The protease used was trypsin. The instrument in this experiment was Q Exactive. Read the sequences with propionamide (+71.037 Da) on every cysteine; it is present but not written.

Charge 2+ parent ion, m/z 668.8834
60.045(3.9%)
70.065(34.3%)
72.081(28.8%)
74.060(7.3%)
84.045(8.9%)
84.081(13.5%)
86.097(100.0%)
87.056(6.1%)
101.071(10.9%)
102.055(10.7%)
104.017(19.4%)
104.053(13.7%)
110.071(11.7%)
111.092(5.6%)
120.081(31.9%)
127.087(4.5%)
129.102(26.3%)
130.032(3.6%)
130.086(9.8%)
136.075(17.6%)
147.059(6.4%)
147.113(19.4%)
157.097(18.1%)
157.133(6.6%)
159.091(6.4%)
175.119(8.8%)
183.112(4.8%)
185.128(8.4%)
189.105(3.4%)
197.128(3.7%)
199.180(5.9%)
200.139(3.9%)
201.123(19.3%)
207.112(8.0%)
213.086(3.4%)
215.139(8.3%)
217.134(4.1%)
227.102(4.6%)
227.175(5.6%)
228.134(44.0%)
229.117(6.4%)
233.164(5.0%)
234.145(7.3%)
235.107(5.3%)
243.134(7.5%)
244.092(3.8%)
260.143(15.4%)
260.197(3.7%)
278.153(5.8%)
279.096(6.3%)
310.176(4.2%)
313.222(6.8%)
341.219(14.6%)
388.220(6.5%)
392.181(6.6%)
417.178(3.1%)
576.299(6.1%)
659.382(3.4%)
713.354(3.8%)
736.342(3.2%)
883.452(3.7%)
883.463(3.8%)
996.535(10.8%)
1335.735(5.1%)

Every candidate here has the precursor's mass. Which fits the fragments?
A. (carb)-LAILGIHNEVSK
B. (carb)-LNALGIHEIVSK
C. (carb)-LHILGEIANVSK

A. How many b and y ions does each candidate match? 8 for A, 3 for B and 3 for C.

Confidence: good
Matched peaks: 60.045 immonium S, 72.081 immonium V, 84.045 immonium E-H2O, 84.081 immonium K-NH3, 86.097 immonium L/I, 87.056 immonium N, 102.055 immonium E, 110.071 immonium H, 129.102 a1, 130.086 y1-NH3, 147.113 y1, 157.097 b1, 157.133 AI-CO internal, 185.128 AI internal, 199.180 IL-CO internal, 200.139 a2, 201.123 EV-CO internal, 227.175 IL internal, 228.134 b2, 229.117 EV internal, 234.145 y2, 244.092 NE internal, 313.222 a3, 341.219 b3, 576.299 y5, 713.354 y6, 883.463 y8